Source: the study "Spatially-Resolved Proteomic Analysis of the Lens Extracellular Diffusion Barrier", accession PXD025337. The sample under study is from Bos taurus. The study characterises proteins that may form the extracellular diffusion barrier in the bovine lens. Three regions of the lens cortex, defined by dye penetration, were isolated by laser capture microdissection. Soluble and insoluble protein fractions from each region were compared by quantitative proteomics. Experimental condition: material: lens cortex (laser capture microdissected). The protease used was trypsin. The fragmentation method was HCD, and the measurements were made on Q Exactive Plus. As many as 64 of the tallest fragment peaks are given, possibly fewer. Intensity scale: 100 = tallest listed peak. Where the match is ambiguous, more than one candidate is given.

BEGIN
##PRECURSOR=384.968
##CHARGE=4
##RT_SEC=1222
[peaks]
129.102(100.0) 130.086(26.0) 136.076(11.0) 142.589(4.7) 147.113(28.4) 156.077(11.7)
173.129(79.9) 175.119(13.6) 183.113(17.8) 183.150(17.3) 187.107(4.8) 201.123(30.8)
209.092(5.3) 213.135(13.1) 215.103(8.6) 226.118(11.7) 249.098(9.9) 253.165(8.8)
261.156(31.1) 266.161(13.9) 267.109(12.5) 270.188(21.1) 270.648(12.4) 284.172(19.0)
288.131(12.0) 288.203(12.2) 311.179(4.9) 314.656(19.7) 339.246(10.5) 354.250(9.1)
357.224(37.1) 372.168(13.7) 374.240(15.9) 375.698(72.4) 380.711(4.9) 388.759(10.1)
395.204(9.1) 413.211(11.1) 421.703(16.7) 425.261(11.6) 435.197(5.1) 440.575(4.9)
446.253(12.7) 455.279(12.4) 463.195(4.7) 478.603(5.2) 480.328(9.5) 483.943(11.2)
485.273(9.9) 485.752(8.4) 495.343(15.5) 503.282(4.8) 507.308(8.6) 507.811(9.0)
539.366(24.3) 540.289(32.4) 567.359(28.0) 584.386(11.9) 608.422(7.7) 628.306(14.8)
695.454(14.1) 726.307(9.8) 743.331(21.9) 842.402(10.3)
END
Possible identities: {"SLRPIKVDSQEHK": 0.99}
Calculated mass: 1535.8420 Da
Matched intensity: 62%
Bonds covered: 10 of 12
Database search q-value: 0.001
Source protein: Beta-crystallin B2 (CRYBB2, P02522)
Precursor neutral mass: 1535.843 Da
Peak assignments:
147.113	y1
284.172	y2
142.589	y2++
413.211	y3
628.306	y5
314.656	y5++
743.331	y6
372.168	y6++
842.402	y7
421.703	y7++
485.752	y8++
446.253	y11+++
483.943	y12+++
201.123	b2
357.224	b3
567.359	b5
695.454	b6
455.279	b8++
129.102	y1-H2O
130.086	y1-NH3
266.161	y2-H2O
395.204	y3-H2O
726.307	y6-NH3
183.113	b2-H2O
388.759	b7-H2O++
173.129	a2
539.366	a5
380.711	precursor-NH3++++
187.107	internal VD-CO
215.103	internal VD
249.098	internal EH-H2O
267.109	internal EH
480.328	internal LRPI
495.343	internal RPIK